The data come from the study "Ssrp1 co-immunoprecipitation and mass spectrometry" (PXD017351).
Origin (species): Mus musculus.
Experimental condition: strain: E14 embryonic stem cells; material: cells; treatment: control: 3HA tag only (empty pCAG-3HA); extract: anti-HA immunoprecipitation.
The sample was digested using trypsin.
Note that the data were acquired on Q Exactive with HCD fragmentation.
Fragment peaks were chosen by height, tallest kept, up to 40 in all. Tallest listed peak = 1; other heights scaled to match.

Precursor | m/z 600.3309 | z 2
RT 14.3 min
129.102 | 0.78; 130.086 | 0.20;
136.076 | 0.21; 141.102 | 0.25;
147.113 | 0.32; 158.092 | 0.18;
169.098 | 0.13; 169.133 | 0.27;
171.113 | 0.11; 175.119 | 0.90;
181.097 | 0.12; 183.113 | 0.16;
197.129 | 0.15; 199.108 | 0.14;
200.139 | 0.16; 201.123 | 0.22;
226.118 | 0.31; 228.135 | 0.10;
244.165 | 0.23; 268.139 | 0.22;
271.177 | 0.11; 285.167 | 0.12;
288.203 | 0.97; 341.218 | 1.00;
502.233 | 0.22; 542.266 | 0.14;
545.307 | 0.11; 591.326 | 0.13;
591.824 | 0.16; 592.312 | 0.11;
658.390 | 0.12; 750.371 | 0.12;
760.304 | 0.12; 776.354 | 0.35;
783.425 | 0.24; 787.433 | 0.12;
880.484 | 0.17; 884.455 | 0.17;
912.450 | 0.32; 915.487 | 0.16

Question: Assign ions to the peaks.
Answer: 288.203 -> y2 | 175.119 -> y1 | 912.450 -> b7 | 783.425 -> b6 | 268.139 -> b2-NH3 | 158.092 -> y1-NH3 | 884.455 -> a7 | 915.487 -> y7 | 591.824 -> prec-NH3(2+) | 542.266 -> b4 | 591.326 -> prec-H2O(2+) | 658.390 -> y5 | 285.167 -> b2 | 787.433 -> y6 | 271.177 -> y2-NH3 | 545.307 -> y4

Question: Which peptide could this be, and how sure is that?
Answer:
1. QRQELQELR - 99%